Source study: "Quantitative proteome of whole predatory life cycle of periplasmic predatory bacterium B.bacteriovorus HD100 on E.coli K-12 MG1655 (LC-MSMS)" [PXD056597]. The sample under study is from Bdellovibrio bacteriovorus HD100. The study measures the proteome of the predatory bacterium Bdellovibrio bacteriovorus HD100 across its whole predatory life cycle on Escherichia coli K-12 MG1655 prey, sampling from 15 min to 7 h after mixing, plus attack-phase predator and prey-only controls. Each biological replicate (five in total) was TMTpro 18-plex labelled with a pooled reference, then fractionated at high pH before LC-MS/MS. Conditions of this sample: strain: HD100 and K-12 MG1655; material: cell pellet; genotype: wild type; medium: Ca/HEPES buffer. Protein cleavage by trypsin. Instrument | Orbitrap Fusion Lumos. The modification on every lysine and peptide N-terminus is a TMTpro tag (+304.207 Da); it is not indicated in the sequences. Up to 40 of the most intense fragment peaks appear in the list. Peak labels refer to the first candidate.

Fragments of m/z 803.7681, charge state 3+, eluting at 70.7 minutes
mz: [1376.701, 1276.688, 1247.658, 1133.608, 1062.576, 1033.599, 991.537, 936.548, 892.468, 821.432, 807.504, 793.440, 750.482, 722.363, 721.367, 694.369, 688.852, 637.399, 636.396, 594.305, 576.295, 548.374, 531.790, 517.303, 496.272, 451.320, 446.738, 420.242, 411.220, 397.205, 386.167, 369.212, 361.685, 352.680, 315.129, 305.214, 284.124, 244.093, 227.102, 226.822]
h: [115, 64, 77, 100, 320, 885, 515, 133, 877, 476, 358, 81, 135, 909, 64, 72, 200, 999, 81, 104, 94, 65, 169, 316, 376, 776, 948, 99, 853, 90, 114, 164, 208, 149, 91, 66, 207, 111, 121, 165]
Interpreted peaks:
mz,ion
451.320,y1
637.399,y2
750.482,y3
807.504,y4
936.548,y5
1033.599,y6
517.303,y6²⁺
1276.688,y8
420.242,b1
594.305,b3
722.363,b4
821.432,b5
892.468,b6
991.537,b7
1062.576,b8
1133.608,b9
1247.658,b10
1376.701,b11
576.295,b3-H2O
694.369,a4
793.440,a5
227.102,int(EP)
244.093,int(NE)
284.124,int(PEG)
315.129,int(ANE)
386.167,int(AANE)
397.205,int(PEGL)
305.214,whole tag
Best match: DSSQVAVAANEPEGLWK
Conf.: confident, 99%
Mods: only the fixed ones
Chemical formula: C94[13C]14H171N23[15N]4O34
Share of listed intensity explained: 71%
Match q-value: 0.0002
Protein match: PilZ domain-containing protein (Bd1996, Q6MLL2)
Protein's organism: Bdellovibrio bacteriovorus
Neutral mass: 2408.282 Da
Order taken from the database: none